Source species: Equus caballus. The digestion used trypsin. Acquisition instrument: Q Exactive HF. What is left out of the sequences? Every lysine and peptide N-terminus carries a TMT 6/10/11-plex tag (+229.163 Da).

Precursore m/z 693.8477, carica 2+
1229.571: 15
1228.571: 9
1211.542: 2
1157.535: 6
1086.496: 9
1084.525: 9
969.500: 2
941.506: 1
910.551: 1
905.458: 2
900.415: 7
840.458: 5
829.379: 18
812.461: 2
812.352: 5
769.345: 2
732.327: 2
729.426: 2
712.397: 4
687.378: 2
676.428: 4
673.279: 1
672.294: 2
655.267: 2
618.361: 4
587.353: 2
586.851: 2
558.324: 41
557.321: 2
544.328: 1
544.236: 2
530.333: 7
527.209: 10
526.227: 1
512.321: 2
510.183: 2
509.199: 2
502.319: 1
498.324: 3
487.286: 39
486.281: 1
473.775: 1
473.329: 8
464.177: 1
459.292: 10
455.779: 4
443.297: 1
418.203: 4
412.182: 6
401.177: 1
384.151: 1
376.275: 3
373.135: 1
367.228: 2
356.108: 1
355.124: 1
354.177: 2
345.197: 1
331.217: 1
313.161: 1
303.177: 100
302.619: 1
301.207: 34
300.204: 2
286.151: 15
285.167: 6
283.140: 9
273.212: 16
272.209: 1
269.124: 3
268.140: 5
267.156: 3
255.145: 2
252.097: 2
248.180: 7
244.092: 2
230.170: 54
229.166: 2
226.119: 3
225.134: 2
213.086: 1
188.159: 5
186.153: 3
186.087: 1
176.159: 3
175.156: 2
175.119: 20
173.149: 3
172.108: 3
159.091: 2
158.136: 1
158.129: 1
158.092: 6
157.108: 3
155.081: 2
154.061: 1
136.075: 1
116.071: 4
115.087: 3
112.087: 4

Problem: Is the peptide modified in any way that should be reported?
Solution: No, none to report.

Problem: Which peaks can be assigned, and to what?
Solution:
175.119  y1 +R
303.177  y2 +Q
418.203  y3 +D
732.327  y6 +GQE
829.379  y7 +P
900.415  y8 +A
1086.496  y9 +W
301.207  b1 +A
487.286  b2 +W
558.324  b3 +A
712.397  b5 +PG
840.458  b6 +Q
969.500  b7 +E
1084.525  b8 +D
157.108  y1-H2O
158.092  y1-NH3
285.167  y2-H2O
286.151  y2-NH3
401.177  y3-NH3
812.352  y7-NH3
273.212  a1
459.292  a2
530.333  a3
812.461  a6
941.506  a7
155.081  int(PG)
186.087  int(GQ)
226.119  int(APG)
244.092  int(DQ)
283.140  int(PGQ)
354.177  int(APGQ)
355.124  int(QED-H2O)
373.135  int(QED)
412.182  int(PGQE)
527.209  int(PGQED)
655.267  int(PGQEDQ)
112.087  immonium R-NH3
159.091  immonium W
230.170  whole tag

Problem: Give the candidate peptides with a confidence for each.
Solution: AWAPGQEDQR
Chance of being right: 99%

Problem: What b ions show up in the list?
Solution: b1, b2, b3, b5, b6, b7 and b8.

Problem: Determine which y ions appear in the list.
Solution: y1, y2, y3, y6, y7, y8 and y9.

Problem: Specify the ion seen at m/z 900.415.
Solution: The identity of the m/z 900.415 peak is y8: the last 8 residues (APGQEDQR), charge 1+.

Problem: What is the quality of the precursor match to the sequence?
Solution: Theoretical m/z = 693.8518, thus error = -5.9 ppm.